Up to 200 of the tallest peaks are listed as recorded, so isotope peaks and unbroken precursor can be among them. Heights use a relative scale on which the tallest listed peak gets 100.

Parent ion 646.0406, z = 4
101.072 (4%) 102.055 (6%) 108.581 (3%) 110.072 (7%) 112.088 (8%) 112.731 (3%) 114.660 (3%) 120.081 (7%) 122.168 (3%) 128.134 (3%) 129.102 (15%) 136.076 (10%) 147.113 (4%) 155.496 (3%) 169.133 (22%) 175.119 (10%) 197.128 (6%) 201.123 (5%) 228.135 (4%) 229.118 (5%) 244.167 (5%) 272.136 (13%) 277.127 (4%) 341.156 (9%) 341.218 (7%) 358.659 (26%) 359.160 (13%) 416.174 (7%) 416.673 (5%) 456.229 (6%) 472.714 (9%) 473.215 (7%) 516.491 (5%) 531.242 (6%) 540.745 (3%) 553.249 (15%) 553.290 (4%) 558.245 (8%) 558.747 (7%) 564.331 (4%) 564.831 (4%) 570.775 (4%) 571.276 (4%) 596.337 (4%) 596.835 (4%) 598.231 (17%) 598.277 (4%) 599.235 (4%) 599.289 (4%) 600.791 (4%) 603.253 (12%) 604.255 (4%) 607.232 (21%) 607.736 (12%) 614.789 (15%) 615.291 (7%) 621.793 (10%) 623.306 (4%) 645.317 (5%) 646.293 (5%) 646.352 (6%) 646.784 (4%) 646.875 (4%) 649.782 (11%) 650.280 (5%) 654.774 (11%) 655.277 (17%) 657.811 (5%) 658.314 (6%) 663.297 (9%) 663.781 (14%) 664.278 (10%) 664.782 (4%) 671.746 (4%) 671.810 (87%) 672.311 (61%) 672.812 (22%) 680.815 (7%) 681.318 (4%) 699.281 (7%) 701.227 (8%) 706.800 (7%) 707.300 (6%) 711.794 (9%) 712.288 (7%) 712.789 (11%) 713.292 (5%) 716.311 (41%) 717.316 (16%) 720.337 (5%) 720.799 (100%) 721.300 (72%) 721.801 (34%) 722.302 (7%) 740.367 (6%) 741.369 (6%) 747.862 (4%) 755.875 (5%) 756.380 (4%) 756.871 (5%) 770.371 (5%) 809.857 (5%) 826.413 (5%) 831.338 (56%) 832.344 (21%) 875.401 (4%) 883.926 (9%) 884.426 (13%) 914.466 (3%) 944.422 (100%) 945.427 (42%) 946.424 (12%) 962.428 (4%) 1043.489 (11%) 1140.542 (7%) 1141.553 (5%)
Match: unidentified
Measured neutral mass: 2580.133 Da

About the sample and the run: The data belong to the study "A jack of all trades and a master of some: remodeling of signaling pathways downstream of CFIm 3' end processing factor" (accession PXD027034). Source organism: Homo sapiens. Sample conditions: material: cultured cells (cell line). For these measurements the instrument was Q Exactive HF.